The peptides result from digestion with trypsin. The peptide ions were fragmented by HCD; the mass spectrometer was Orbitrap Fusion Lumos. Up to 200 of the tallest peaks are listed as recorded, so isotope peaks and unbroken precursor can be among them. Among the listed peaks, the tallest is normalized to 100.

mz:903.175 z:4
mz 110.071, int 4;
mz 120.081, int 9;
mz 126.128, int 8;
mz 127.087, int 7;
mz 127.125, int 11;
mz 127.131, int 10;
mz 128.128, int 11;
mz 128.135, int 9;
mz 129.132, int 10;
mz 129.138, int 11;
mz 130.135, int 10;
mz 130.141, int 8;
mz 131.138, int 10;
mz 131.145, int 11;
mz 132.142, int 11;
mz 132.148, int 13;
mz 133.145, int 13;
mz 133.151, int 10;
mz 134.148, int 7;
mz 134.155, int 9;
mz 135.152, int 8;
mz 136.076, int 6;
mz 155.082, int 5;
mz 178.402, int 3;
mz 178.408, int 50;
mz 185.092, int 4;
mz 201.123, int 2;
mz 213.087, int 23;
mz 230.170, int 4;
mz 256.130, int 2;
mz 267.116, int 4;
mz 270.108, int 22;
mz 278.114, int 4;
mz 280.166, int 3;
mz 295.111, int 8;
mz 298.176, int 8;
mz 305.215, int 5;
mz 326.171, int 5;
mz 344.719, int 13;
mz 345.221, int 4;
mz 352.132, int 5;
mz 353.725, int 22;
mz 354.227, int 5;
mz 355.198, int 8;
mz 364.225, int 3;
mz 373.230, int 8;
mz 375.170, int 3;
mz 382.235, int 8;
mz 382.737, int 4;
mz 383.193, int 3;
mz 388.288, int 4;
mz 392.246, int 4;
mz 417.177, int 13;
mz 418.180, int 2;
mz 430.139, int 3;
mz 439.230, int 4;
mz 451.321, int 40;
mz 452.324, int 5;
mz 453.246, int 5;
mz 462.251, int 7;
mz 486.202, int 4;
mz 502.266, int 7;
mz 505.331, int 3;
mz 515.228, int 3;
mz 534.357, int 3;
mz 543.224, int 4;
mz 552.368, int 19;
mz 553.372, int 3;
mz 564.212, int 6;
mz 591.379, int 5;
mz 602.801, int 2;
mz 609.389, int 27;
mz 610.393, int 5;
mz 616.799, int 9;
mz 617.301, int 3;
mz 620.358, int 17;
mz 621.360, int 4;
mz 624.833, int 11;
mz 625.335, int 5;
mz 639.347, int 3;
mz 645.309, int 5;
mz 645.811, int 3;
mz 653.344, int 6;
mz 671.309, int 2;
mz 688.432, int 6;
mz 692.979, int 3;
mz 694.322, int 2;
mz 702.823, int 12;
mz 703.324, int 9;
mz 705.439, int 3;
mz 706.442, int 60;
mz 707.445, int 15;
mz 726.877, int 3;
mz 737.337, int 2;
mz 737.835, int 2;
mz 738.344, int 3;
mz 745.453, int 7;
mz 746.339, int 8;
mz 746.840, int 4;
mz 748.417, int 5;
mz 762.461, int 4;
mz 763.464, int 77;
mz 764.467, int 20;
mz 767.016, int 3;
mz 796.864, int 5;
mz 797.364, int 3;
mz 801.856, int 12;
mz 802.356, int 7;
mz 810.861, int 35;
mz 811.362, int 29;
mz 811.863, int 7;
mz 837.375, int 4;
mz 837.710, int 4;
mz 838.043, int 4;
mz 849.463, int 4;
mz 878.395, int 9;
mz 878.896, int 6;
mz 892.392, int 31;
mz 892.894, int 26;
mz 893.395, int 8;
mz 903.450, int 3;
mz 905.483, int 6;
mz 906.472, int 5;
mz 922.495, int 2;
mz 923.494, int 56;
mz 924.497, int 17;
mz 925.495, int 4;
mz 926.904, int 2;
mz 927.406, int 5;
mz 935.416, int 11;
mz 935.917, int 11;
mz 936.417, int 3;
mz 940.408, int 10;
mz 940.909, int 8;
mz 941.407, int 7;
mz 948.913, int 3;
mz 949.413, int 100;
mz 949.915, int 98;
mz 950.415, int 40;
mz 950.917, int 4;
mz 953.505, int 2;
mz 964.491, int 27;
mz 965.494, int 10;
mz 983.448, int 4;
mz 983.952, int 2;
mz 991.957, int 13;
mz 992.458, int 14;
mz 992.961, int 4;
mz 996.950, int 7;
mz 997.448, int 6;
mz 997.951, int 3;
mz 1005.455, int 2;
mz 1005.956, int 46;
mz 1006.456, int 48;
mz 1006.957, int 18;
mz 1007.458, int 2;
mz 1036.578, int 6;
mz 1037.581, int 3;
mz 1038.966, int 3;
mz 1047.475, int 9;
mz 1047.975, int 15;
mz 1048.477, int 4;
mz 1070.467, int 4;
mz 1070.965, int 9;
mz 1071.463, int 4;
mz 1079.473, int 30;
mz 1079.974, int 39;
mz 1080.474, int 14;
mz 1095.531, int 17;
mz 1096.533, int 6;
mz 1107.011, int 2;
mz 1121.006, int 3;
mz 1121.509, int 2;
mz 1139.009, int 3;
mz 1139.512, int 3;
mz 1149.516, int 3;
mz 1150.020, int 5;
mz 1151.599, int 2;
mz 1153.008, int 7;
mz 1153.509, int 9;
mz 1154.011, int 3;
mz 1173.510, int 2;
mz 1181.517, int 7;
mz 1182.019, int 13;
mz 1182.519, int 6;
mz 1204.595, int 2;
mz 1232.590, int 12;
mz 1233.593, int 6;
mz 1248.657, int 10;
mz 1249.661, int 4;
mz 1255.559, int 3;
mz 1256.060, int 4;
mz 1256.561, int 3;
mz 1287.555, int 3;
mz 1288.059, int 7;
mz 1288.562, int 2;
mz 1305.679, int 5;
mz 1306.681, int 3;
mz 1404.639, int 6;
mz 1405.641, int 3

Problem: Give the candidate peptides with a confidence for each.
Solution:
  (tmtpro)-SLDQTDMHGDSEYNIM(ox)FGPDIC(cam)GPGTK(tmtpro) - 99%

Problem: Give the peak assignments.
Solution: [(110.071, "Imm-H"), (120.081, "Imm-F"), (126.128, "reporter ion"), (127.087, "int GP-CO"), (127.125, "reporter ion"), (127.131, "reporter ion"), (128.128, "reporter ion"), (128.135, "reporter ion"), (129.132, "reporter ion"), (129.138, "reporter ion"), (130.135, "reporter ion"), (130.141, "reporter ion"), (131.138, "reporter ion"), (131.145, "reporter ion"), (132.142, "reporter ion"), (132.148, "reporter ion"), (133.145, "reporter ion"), (133.151, "reporter ion"), (134.148, "reporter ion"), (134.155, "reporter ion"), (135.152, "reporter ion"), (136.076, "Imm-Y"), (155.082, "int GP"), (185.092, "int PD-CO"), (213.087, "int PD"), (256.130, "int PGT"), (267.116, "int M(ox)F-CO"), (270.108, "int GPD"), (278.114, "int YN"), (295.111, "int M(ox)F"), (305.215, "intact tag"), (326.171, "int PDI"), (344.719, "y4-H2O++"), (345.221, "y4-H2O++ isotope"), (352.132, "int M(ox)FG"), (353.725, "y4++"), (354.227, "y4++ isotope"), (373.230, "y5-H2O++"), (375.170, "int NIM(ox)"), (382.235, "y5++"), (382.737, "y5++ isotope"), (383.193, "int GPDI"), (392.246, "b1"), (417.177, "int FGPD"), (418.180, "int FGPD isotope"), (451.321, "y1"), (452.324, "y1 isotope"), (453.246, "y6-H2O++"), (462.251, "y6++"), (486.202, "int PDIC(cam)"), (505.331, "b2"), (534.357, "y2-H2O"), (543.224, "int PDIC(cam)G"), (552.368, "y2"), (553.372, "y2 isotope"), (591.379, "y3-H2O"), (609.389, "y3"), (610.393, "y3 isotope"), (616.799, "b8++"), (617.301, "b8++ isotope"), (620.358, "b3"), (621.360, "b3 isotope"), (624.833, "y9++"), (625.335, "y9++ isotope"), (645.309, "b9++"), (645.811, "b9++ isotope"), (653.344, "y10++"), (688.432, "y4-H2O"), (702.823, "b10++"), (703.324, "b10++ isotope"), (706.442, "y4"), (707.445, "y4 isotope"), (726.877, "y11++"), (737.337, "b11-H2O++"), (737.835, "b11-H2O++ isotope"), (745.453, "y5-H2O"), (746.339, "b11++"), (746.840, "b11++ isotope"), (748.417, "b4"), (763.464, "y5"), (764.467, "y5 isotope"), (801.856, "b12-H2O++"), (802.356, "b12-H2O++ isotope"), (810.861, "b12++"), (811.362, "b12++ isotope"), (811.863, "b12++ 2nd isotope"), (849.463, "b5"), (892.392, "b13++"), (892.894, "b13++ isotope"), (893.395, "b13++ 2nd isotope"), (905.483, "y6-H2O"), (906.472, "y6-NH3"), (923.494, "y6"), (924.497, "y6 isotope"), (925.495, "y6 2nd isotope"), (940.408, "b14-H2O++"), (940.909, "b14-H2O++ isotope"), (941.407, "b14-H2O++ 2nd isotope"), (949.413, "b14++"), (949.915, "b14++ isotope"), (950.415, "b14++ 2nd isotope"), (950.917, "b14++ 3rd isotope"), (964.491, "b6"), (965.494, "b6 isotope"), (996.950, "b15-H2O++"), (997.448, "b15-H2O++ isotope"), (997.951, "b15-H2O++ 2nd isotope"), (1005.956, "b15++"), (1006.456, "b15++ isotope"), (1006.957, "b15++ 2nd isotope"), (1007.458, "b15++ 3rd isotope"), (1036.578, "y7"), (1037.581, "y7 isotope"), (1070.467, "b16-H2O++"), (1070.965, "b16-NH3++"), (1071.463, "b16-NH3++ isotope"), (1079.473, "b16++"), (1079.974, "b16++ isotope"), (1080.474, "b16++ 2nd isotope"), (1095.531, "b7"), (1096.533, "b7 isotope"), (1151.599, "y8"), (1153.008, "b17++"), (1153.509, "b17++ isotope"), (1154.011, "b17++ 2nd isotope"), (1181.517, "b18++"), (1182.019, "b18++ isotope"), (1182.519, "b18++ 2nd isotope"), (1204.595, "a8"), (1232.590, "b8"), (1233.593, "b8 isotope"), (1248.657, "y9"), (1249.661, "y9 isotope"), (1287.555, "b20++"), (1288.059, "b20++ isotope"), (1288.562, "b20++ 2nd isotope"), (1305.679, "y10"), (1306.681, "y10 isotope"), (1404.639, "b10"), (1405.641, "b10 isotope")]

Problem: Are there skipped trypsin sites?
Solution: Missed cleavages: none.

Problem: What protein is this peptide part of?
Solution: Calreticulin (CALR, P27797), residues 116 to 142.

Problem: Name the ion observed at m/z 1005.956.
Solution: m/z 1005.956 = b15++; the first 15 residues (SLDQTDMHGDSEYNI), charge 2+.